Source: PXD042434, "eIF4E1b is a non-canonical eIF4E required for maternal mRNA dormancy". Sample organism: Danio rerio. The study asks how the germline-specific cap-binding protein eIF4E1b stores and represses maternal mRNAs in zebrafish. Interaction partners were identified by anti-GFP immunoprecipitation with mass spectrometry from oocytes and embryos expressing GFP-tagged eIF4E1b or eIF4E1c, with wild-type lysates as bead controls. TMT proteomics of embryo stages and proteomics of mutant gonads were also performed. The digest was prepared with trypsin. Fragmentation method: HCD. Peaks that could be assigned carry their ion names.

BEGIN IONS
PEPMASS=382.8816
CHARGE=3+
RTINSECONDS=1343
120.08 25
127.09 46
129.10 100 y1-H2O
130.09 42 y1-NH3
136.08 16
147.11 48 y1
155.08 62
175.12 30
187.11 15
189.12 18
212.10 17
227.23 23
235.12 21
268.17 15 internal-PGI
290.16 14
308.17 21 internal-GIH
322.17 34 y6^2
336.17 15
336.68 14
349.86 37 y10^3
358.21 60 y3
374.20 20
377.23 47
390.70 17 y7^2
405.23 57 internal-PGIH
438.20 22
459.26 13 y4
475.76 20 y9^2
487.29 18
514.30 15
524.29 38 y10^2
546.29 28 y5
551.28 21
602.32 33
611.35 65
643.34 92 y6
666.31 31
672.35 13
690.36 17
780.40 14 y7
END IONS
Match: VPGIHPSTPNK, 0.99
Elemental formula: C51H83N15O15
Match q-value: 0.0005
Residues whose order the peaks leave open: G3-I4, P9-N10